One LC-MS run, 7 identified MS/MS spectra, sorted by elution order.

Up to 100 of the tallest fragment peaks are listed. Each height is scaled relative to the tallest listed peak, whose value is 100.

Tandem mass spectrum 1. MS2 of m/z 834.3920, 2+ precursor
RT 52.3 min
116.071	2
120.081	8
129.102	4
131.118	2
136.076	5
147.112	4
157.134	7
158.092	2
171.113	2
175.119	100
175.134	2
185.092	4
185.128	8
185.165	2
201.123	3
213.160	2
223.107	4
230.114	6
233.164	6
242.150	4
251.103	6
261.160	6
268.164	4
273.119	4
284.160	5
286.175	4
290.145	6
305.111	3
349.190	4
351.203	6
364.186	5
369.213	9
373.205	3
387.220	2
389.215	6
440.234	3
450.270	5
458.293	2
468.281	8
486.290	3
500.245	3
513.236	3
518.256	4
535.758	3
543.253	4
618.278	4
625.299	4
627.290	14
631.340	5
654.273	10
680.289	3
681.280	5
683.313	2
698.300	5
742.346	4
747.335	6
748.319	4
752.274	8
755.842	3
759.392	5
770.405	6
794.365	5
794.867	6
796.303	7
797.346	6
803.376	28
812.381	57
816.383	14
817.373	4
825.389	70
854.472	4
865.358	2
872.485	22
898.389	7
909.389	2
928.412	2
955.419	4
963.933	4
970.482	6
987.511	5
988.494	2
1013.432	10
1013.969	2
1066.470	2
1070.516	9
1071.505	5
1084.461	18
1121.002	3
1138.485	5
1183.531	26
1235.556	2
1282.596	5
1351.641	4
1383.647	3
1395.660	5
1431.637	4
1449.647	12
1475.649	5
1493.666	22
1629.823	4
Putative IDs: {"LATEVEDLQLEVDR with a calcium ion in place of two protons (+37.947 Da) (unlocalised)": "probable"}
Peak annotations: {"y1 +R": 175.12, "y2 +D": 290.15, "y3 +V": 389.22, "y4 +E": 518.26, "y5 +L": 631.34, "y6 +Q": 759.39, "y7 +L": 872.49, "y8 +D": 987.51, "y10++ +VE[+37.9469]": 627.29, "b2 +LA": 185.13, "b3 +T": 286.18, "b6 +EVE[+37.9469]": 681.28, "b7 +D": 796.30, "b8 +L": 909.39, "b13": 1493.67, "y1-NH3": 158.09, "y2-NH3": 273.12, "y4-H2O": 500.25, "y7-H2O": 854.47, "y8-NH3": 970.48, "y10-H2O": 1235.56, "y10-H2O++": 618.28, "b3-H2O": 268.16, "b13-H2O": 1475.65, "a2": 157.13, "precursor-H2O++": 825.39, "internal LQ": 242.15}

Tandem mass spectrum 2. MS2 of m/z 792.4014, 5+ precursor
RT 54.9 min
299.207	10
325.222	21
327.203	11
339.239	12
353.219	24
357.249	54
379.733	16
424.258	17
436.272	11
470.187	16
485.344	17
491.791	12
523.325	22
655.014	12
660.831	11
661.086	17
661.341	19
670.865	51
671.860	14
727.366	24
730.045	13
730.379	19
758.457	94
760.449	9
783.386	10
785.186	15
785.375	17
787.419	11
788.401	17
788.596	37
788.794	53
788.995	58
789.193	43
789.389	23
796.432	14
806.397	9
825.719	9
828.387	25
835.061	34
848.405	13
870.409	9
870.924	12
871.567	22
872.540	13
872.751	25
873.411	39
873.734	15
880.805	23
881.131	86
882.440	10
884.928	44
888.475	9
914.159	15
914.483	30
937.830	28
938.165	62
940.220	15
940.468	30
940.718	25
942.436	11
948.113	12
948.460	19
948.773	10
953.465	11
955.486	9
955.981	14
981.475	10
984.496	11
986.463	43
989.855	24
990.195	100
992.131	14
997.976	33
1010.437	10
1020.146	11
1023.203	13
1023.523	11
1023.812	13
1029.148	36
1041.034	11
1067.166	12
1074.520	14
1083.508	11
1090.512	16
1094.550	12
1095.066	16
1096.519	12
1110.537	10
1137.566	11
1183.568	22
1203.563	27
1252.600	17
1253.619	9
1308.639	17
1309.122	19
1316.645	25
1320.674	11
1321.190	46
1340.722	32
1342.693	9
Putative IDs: {"AQITRPEYDEIHSDLPEWNAHIPEDQLSWKPLK selected as M+2": "confident"}
Peak annotations: {"y3 +PLK": 357.25, "y4 +K": 485.34, "y6 +SW": 758.46, "y6++": 379.73, "y7++ +L": 436.27, "y11": 1340.72, "y11++": 670.87, "y15++": 888.48, "y18+++ +PEW": 730.05, "y22++": 1320.67, "b7": 796.43, "b9 +YD": 1074.52, "b10 +E": 1203.56, "b11 +I": 1316.65, "b14++ +HSD": 828.39, "b15++ +L": 884.93, "b17++ +PE": 997.98, "b21+++": 835.06, "b22++ +I": 1308.64, "b22+++": 872.75, "b24+++ +PE": 948.11, "b25+++ +D": 986.46, "b26+++ +Q": 1029.15, "y3-H2O": 339.24, "y8-NH3++": 491.79, "y13-NH3++": 787.42, "precursor-H2O^5": 788.40, "precursor-NH3^5": 788.60, "internal PEDQ": 470.19, "y18+++ 13C": 730.38, "precursor-NH3^5 13C": 788.79, "precursor-NH3^5 13C2": 789.00, "precursor-NH3^5 13C3": 789.19}

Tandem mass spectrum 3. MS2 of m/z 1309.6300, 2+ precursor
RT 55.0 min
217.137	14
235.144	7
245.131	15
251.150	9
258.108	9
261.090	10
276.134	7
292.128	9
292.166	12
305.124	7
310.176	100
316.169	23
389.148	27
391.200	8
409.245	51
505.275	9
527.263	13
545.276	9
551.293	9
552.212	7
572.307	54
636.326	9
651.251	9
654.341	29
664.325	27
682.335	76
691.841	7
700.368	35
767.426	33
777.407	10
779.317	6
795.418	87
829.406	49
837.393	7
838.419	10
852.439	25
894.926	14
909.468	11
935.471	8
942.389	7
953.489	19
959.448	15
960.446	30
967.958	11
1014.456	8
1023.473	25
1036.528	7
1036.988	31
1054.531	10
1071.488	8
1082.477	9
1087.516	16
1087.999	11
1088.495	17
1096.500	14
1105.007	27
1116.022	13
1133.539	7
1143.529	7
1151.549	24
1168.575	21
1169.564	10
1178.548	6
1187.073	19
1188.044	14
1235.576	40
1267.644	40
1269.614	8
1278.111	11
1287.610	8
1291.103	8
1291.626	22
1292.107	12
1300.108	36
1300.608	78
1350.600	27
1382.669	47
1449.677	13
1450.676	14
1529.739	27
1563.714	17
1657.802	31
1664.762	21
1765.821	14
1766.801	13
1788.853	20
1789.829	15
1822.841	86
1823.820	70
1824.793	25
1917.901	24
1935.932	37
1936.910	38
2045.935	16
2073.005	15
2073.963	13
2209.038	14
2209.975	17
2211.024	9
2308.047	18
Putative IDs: {"MLAAGTHLGTTNVDFQMEQYVYK selected as M+1": "confident"}
Peak annotations: {"y2 +YK": 310.18, "y3 +V": 409.25, "y4 +Y": 572.31, "y5 +Q": 700.37, "y6 +E": 829.41, "y7 +M": 960.45, "y8 +Q": 1088.50, "y9 +F": 1235.58, "y10 +D": 1350.60, "y11 +V": 1449.68, "y12 +N": 1563.71, "y13 +T": 1664.76, "y14 +T": 1765.82, "y15 +G": 1822.84, "y16 +L": 1935.93, "y17 +H": 2073.01, "y17++": 1036.99, "y18++ +T": 1087.52, "y19++ +G": 1116.02, "y20++ +A": 1151.55, "y21++ +A": 1187.07, "b2 +ML": 245.13, "b3 +A": 316.17, "b6 +AGT": 545.28, "b7 +H": 682.34, "b8 +L": 795.42, "b9 +G": 852.44, "b10 +T": 953.49, "b11 +T": 1054.53, "b12 +N": 1168.58, "b13 +V": 1267.64, "b14 +D": 1382.67, "b14++": 691.84, "b15 +F": 1529.74, "b16 +Q": 1657.80, "b17 +M": 1788.85, "b17++": 894.93, "b18 +E": 1917.90, "b18++": 959.45, "b19 +Q": 2045.94, "b19++": 1023.47, "b20 +Y": 2209.04, "b20++": 1105.01, "b21 +V": 2308.05, "y2-H2O": 292.17, "y8-NH3": 1071.49, "y21-NH3++": 1178.55, "b6-H2O": 527.26, "b7-H2O": 664.33, "b8-H2O": 777.41, "b10-H2O": 935.47, "b11-H2O": 1036.53, "b19-H2O++": 1014.46, "b20-NH3++": 1096.50, "a2": 217.14, "a7": 654.34, "a8": 767.43, "precursor-H2O++": 1300.11, "precursor-NH3++": 1300.61, "internal HL": 251.15, "internal EQ": 258.11, "internal ME": 261.09, "internal FQ": 276.13, "internal QY": 292.13, "internal QME": 389.15, "internal QYV": 391.20, "internal MEQY": 552.21, "y11 13C": 1450.68}

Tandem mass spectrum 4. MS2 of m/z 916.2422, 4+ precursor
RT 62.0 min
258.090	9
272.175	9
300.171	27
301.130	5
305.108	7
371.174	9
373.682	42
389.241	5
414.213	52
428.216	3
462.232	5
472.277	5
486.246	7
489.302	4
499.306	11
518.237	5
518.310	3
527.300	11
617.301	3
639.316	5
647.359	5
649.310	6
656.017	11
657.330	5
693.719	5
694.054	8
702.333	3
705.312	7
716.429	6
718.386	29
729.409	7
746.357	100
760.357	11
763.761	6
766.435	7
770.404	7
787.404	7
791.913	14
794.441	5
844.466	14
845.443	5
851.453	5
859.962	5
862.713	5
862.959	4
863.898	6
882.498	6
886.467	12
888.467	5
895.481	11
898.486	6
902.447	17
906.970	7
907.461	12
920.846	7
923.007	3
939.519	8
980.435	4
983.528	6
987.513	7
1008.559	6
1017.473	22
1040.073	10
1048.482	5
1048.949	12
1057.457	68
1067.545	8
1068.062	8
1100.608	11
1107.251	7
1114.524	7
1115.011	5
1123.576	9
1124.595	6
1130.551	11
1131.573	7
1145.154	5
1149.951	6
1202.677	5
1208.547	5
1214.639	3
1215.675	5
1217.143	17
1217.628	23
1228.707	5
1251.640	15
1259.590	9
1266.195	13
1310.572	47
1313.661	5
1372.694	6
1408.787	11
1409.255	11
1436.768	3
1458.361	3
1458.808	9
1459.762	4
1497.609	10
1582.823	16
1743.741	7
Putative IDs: {"ITKEEWVTLKPTTPFGHLPILEIDGVPYSHSR selected as M+1": "confident"}
Peak annotations: {"y4": 486.25, "y5 +Y": 649.31, "y6 +P": 746.36, "y6++": 373.68, "y7 +V": 845.44, "y8 +G": 902.45, "y9 +D": 1017.47, "y10 +I": 1130.55, "y11 +E": 1259.59, "y12 +L": 1372.69, "y14 +PI": 1582.82, "y14++": 791.91, "y19++": 1067.55, "y22++ +PTT": 1217.14, "b4": 472.28, "b6 +EW": 787.40, "b7 +V": 886.47, "b8 +T": 987.51, "b9 +L": 1100.61, "b10 +K": 1228.71, "b17++": 983.53, "b17+++": 656.02, "b18++ +L": 1040.07, "b18+++": 693.72, "b20++ +PI": 1145.15, "b20+++": 763.76, "b22++ +LE": 1266.20, "b22+++": 844.47, "b25++ +IDG": 1408.79, "b25+++": 939.52, "y7-H2O++": 414.21, "b18+++ 13C": 694.05}

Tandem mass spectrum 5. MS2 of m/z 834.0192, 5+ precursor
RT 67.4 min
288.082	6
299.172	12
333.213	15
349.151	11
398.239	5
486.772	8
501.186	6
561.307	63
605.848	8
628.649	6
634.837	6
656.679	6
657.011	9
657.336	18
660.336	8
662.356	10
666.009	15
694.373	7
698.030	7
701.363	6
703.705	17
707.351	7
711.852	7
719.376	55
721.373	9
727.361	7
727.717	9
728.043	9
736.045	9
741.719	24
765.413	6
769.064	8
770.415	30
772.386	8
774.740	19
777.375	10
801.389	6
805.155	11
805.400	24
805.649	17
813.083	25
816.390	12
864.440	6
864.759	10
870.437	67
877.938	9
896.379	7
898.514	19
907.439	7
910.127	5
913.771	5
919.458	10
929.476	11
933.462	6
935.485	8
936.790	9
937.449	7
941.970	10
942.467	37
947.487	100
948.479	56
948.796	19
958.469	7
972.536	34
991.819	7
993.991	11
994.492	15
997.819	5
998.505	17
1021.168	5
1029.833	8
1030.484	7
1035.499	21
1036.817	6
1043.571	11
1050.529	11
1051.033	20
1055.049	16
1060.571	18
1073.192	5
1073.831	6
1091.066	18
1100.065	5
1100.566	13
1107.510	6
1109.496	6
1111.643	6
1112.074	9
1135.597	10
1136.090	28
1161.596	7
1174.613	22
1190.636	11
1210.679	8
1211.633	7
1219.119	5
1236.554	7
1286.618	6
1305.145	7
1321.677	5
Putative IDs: {"RTENGVLKPGTDKENDQLLNVDGDFSFNLLDGTPMSVK selected as M+2": "confident"}
Peak annotations: {"y3 +SVK": 333.21, "y5 +PM": 561.31, "y6 +T": 662.36, "y7 +G": 719.38, "y9 +LD": 947.49, "y10 +L": 1060.57, "y11 +N": 1174.61, "y12 +F": 1321.68, "b6": 657.34, "b7 +L": 770.42, "b8 +K": 898.51, "b12++": 634.84, "b16++": 877.94, "b17++ +Q": 941.97, "b18++ +L": 998.51, "b18+++": 666.01, "b19++ +L": 1055.05, "b19+++": 703.71, "b20++ +N": 1112.07, "b20+++": 741.72, "b21++ +V": 1161.60, "b21+++": 774.74, "b22++ +D": 1219.12, "b22+++": 813.08, "b24++ +GD": 1305.15, "b24+++": 870.44, "b25+++ +F": 919.46, "b28+++ +SFN": 1035.50, "b29+++ +L": 1073.19, "y7-H2O": 701.36, "y8-H2O": 816.39, "y9-H2O": 929.48, "b17-NH3++": 933.46, "internal DGD": 288.08, "internal SFN": 349.15, "b17++ 13C": 942.47}

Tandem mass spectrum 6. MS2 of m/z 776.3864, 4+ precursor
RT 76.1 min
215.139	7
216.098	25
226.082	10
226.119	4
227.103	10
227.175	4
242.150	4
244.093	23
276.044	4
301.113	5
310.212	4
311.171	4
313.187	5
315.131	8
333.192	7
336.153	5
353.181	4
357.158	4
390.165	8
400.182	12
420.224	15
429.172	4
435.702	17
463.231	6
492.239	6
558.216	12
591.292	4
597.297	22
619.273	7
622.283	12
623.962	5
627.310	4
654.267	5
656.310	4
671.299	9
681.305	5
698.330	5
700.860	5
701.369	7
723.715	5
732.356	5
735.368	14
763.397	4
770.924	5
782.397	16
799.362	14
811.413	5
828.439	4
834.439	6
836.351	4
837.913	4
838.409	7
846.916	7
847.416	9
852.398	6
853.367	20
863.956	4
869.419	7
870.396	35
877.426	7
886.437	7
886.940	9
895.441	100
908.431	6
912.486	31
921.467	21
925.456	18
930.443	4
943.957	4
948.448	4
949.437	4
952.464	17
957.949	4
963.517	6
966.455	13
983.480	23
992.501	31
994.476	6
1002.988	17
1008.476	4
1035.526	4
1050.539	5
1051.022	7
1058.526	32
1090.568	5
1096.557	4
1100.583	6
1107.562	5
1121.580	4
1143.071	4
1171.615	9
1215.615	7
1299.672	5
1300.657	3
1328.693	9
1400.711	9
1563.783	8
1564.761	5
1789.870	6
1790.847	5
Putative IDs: {"NEGQELQALLTNPEYTQIHSVLSDSWK selected as M+2": "confident"}
Peak annotations: {"y2 +WK": 333.19, "y3 +S": 420.22, "y5 +SD": 622.28, "y6 +L": 735.37, "y7 +V": 834.44, "y8 +S": 921.47, "y9 +H": 1058.53, "y10 +I": 1171.62, "y11 +Q": 1299.67, "y12 +T": 1400.71, "y12++": 700.86, "y13 +Y": 1563.78, "y13++": 782.40, "y14++ +E": 846.92, "y15 +P": 1789.87, "y15++": 895.44, "y15+++": 597.30, "y16++ +N": 952.46, "y17++ +T": 1002.99, "y21++": 1215.62, "b2 +NE": 244.09, "b3 +G": 301.11, "b4 +Q": 429.17, "b5 +E": 558.22, "b6 +L": 671.30, "b7 +Q": 799.36, "b8 +A": 870.40, "b9 +L": 983.48, "b10 +L": 1096.56, "y14-H2O++": 837.91, "y14-NH3++": 838.41, "y15-H2O++": 886.44, "y16-NH3++": 943.96, "y17-NH3++": 994.48, "y18-NH3++": 1051.02, "y19-NH3++": 1107.56, "y20-NH3++": 1143.07, "b2-H2O": 226.08, "b6-NH3": 654.27, "b8-NH3": 853.37, "b9-NH3": 966.46, "a2": 216.10, "internal LT": 215.14, "internal PE": 227.10, "internal LL": 227.18, "internal LQ": 242.15, "internal LQA": 313.19, "internal EGQ": 315.13, "internal PEY": 390.17, "internal PEYTQ": 619.27, "internal PEYTQI": 732.36, "y14++ 13C": 847.42, "y15-H2O++ 13C": 886.94}

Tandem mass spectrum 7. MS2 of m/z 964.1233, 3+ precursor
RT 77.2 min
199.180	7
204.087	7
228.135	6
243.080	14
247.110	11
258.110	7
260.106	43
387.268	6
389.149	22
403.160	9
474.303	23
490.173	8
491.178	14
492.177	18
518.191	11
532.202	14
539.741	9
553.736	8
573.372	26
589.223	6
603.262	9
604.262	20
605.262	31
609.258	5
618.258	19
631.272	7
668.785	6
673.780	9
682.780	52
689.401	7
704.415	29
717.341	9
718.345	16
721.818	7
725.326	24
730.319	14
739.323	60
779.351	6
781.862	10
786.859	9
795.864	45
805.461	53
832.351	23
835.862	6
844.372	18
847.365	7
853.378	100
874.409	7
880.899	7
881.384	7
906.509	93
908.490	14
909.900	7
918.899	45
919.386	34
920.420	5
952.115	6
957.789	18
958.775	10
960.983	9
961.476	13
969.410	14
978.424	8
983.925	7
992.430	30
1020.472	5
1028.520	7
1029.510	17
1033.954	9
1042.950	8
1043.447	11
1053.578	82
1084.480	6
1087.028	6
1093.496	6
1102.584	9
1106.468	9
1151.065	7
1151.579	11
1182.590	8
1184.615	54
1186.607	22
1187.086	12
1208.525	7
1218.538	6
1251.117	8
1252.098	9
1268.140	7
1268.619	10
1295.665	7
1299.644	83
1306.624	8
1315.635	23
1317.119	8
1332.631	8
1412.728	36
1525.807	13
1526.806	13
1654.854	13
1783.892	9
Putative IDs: {"MQEEAKDHHEELLDMFTTMVSLVR selected as M+1": "confident"}
Peak annotations: {"y3 +LVR": 387.27, "y4 +S": 474.30, "y5 +V": 573.37, "y6 +M": 704.42, "y7 +T": 805.46, "y8 +T": 906.51, "y9 +F": 1053.58, "y10 +M": 1184.62, "y11 +D": 1299.64, "y12 +L": 1412.73, "y13 +L": 1525.81, "y14 +E": 1654.85, "y15 +E": 1783.89, "y16++ +H": 960.98, "y17++ +H": 1029.51, "y18++ +D": 1087.03, "y19++ +K": 1151.07, "y21++ +EA": 1251.12, "y22++ +E": 1315.64, "b2 +MQ": 260.11, "b3 +E": 389.15, "b4 +E": 518.19, "b5 +A": 589.22, "b7 +KD": 832.35, "b8 +H": 969.41, "b9 +H": 1106.47, "b9++": 553.74, "b10++ +E": 618.26, "b11++ +E": 682.78, "b12++ +L": 739.32, "b13++ +L": 795.86, "b14++ +D": 853.38, "b15++ +M": 918.90, "b16++ +F": 992.43, "b17++ +T": 1042.95, "b20++ +TMV": 1208.53, "y22-H2O++": 1306.62, "b2-NH3": 243.08, "b10-H2O++": 609.26, "b11-H2O++": 673.78, "b12-H2O++": 730.32, "b13-H2O++": 786.86, "b14-H2O++": 844.37, "b15-H2O++": 909.90, "b16-NH3++": 983.93, "b17-H2O++": 1033.95, "b18-H2O++": 1084.48, "precursor-H2O+++": 957.79, "internal QE": 258.11, "b17++ 13C": 1043.45, "y13 13C": 1526.81}

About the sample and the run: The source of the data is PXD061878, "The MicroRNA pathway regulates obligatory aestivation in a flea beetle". The analysed material came from Psylliodes chrysocephalus. The sample: material: whole body, adult females (pool of 4). Digestion was done with trypsin. Measured on Q Exactive (HCD).